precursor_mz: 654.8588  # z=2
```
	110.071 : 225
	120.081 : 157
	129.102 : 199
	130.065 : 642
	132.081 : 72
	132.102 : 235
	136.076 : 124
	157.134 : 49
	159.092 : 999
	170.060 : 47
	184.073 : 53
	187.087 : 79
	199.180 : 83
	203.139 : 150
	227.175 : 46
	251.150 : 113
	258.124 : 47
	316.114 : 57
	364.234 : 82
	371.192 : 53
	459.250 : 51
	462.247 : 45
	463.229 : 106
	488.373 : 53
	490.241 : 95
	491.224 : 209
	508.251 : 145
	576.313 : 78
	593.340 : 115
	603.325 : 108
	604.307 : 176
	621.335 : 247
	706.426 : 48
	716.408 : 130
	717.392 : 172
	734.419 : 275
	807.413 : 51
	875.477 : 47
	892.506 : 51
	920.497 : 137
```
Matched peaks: 132.102 y1 +L; 203.139 y2 +A; 371.192 b3 +QEL; 508.251 b4 +H; 621.335 b5 +L; 734.419 b6 +L; 920.497 b7 +W; 490.241 b4-H2O; 491.224 b4-NH3; 603.325 b5-H2O; 604.307 b5-NH3; 716.408 b6-H2O; 717.392 b6-NH3; 593.340 a5; 706.426 a6; 892.506 a7; 199.180 internal LL-CO; 227.175 internal LL; 251.150 internal LH; 258.124 internal WA; 364.234 internal LHL; 110.071 imm(H); 159.092 imm(W)
Call: QELHLLWWAL
Probability correct: 0.99
Mass error: +0.3 ppm; From protein: Immunoglobulin superfamily containing leucine-rich repeat protein (ISLR, O14498); Taxon: Homo sapiens; Residues whose order the peaks leave open: Q1-L3

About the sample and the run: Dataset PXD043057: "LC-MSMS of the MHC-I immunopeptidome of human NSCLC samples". The origin of the sample is Homo sapiens. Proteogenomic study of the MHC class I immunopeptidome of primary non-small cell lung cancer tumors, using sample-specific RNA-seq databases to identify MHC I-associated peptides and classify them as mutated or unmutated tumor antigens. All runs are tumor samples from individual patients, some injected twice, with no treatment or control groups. Sample conditions: material: lung tumor tissue; clinical group: non-small cell lung carcinoma; extract: MHC class I immunoprecipitation (W6/32), eluted peptides. The analysis was done without digesting the sample with a protease. Spectra were acquired on orbitrap.